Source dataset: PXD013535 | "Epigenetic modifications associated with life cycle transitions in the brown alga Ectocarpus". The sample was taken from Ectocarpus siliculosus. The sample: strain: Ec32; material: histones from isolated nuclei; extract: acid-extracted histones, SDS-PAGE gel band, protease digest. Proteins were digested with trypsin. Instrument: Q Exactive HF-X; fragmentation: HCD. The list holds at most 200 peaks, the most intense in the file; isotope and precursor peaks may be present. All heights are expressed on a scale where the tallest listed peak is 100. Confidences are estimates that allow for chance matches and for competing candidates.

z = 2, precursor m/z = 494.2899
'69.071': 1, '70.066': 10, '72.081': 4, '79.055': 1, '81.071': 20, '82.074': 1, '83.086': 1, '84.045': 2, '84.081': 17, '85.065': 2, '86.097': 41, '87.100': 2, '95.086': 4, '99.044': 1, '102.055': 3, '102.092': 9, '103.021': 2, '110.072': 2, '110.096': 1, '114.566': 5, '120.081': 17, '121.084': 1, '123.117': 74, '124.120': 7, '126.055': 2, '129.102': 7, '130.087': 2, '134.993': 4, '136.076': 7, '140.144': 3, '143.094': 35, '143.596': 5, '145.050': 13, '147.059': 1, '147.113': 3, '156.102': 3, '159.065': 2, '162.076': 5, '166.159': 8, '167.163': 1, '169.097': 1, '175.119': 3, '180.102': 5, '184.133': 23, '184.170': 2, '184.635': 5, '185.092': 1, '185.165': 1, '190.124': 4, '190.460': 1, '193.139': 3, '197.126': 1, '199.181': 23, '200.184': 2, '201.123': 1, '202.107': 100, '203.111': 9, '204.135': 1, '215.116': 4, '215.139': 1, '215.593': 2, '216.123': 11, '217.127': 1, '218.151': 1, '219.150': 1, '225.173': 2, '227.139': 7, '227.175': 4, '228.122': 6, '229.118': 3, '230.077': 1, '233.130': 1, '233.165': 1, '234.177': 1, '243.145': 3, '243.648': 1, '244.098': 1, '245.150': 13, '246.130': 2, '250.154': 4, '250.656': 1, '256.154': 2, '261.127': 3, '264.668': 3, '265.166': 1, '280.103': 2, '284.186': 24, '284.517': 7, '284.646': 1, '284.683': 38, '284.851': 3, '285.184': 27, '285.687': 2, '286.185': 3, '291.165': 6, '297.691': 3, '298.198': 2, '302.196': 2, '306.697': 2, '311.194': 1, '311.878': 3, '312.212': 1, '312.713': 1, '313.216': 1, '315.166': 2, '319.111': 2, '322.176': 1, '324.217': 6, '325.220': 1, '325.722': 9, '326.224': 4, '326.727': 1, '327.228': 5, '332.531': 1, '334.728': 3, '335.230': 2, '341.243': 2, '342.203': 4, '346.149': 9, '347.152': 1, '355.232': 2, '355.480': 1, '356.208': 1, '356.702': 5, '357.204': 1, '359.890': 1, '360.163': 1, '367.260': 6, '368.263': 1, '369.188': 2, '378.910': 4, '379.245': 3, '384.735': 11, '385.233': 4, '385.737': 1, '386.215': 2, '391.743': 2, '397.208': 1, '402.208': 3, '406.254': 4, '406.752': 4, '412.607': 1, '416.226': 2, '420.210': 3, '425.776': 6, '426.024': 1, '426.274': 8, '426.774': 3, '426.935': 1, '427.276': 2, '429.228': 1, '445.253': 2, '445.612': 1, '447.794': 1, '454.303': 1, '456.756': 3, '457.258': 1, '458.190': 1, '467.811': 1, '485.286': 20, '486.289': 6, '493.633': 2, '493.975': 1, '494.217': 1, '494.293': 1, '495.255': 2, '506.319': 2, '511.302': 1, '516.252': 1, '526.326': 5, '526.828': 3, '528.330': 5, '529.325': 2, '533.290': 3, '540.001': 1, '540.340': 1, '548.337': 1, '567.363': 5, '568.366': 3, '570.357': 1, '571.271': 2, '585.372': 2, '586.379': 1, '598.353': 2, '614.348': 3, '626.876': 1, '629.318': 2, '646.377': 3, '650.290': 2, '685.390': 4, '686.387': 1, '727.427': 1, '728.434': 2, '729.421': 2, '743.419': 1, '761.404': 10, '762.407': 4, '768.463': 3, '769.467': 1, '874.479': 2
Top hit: LIDLLESGK, very high, 99%
Modified residues: none
Formula: C44H78N10O15
Theoretical neutral mass: 986.5648 Da
Precursor mass error: +0.4 ppm
Explained intensity: 16%
Bonds covered: 8 of 8
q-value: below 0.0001
What each peak is: [(147.113, "y1"), (204.135, "y2"), (291.165, "y3"), (420.210, "y4"), (533.290, "y5"), (646.377, "y6"), (761.404, "y7"), (874.479, "y8"), (227.175, "b2"), (342.203, "b3"), (129.102, "y1-H2O"), (130.087, "y1-NH3"), (429.228, "y8-NH3²⁺"), (199.181, "a2"), (485.286, "parent-H2O²⁺"), (494.293, "parent²⁺"), (84.045, "imm E-H2O"), (84.081, "imm K-NH3"), (86.097, "imm L/I"), (102.055, "imm E"), (87.100, "imm L/I+i"), (200.184, "a2+i"), (762.407, "y7+i")]